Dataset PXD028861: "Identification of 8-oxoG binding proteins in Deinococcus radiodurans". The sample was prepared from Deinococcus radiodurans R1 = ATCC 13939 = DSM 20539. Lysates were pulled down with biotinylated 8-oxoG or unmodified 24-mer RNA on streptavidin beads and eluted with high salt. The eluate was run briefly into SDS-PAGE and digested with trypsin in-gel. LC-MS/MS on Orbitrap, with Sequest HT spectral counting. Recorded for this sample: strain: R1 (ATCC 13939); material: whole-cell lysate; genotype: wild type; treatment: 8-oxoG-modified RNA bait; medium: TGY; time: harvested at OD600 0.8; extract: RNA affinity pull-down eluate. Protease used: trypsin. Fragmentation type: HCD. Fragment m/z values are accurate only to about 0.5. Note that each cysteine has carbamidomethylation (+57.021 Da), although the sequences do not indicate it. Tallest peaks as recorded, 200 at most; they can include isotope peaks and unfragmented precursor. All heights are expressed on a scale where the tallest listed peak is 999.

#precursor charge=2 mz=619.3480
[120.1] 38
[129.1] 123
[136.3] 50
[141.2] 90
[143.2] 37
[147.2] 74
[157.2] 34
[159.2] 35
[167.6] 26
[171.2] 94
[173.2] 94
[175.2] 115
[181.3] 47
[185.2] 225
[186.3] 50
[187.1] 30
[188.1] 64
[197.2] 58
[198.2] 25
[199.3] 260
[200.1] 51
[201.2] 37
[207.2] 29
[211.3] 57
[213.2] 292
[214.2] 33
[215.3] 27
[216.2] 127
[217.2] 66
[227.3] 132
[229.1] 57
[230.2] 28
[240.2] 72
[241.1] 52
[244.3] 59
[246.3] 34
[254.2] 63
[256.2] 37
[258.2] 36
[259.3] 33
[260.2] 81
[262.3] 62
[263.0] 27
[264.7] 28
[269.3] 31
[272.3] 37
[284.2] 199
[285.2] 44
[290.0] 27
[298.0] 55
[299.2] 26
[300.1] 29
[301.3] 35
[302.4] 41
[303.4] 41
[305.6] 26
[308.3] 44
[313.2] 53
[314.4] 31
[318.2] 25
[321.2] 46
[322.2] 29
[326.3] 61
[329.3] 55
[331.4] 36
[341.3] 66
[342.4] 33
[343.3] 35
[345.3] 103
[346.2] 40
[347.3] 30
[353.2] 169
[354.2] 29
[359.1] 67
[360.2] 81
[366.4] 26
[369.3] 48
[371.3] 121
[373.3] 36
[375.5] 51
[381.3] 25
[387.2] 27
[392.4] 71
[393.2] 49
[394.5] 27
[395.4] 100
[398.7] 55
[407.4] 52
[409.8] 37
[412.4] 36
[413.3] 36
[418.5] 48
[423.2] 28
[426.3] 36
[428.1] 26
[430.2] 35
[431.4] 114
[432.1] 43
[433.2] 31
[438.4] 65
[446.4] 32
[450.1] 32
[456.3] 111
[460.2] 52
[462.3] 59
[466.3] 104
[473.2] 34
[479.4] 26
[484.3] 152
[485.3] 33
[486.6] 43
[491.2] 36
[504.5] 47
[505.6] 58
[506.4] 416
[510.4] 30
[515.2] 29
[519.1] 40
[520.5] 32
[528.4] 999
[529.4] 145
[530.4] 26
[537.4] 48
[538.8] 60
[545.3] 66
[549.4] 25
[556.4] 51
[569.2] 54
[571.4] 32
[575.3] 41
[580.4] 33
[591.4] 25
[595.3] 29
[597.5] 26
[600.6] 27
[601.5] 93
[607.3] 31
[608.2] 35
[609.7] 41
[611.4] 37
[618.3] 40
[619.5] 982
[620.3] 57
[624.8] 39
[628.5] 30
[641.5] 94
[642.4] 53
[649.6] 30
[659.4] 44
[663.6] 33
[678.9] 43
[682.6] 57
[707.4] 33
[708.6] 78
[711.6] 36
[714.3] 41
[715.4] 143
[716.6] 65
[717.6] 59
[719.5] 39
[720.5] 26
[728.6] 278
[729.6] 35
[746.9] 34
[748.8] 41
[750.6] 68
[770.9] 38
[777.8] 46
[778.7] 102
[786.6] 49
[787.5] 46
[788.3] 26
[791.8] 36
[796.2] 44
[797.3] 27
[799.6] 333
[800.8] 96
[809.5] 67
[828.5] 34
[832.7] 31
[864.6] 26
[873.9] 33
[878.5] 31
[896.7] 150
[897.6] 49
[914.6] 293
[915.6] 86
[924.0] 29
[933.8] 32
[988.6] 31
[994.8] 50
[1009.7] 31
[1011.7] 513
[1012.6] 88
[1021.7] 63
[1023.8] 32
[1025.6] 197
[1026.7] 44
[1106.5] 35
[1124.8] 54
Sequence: LIPDASLPAGQR (secure, 99%)
Calculated mass: 1236.6826 Da
Bond coverage: 9 of 11
Organism: Deinococcus radiodurans
Measured neutral mass: 1236.681 Da
Order taken from the database: G10-Q11
What each peak is: y1+ at 175.2, a2+ at 199.3, b2+ at 227.3, y3+ at 360.2, y4+ at 431.4, y10++ at 506.4, y5+ at 528.4, y5+ isotope at 529.4, b6+ at 597.5, y6+ at 641.5, y7+ at 728.6, y7+ isotope at 729.6, y8+ at 799.6, y9-H2O+ at 896.7, y9+ at 914.6, y9+ isotope at 915.6, y10+ at 1011.7, y10+ isotope at 1012.6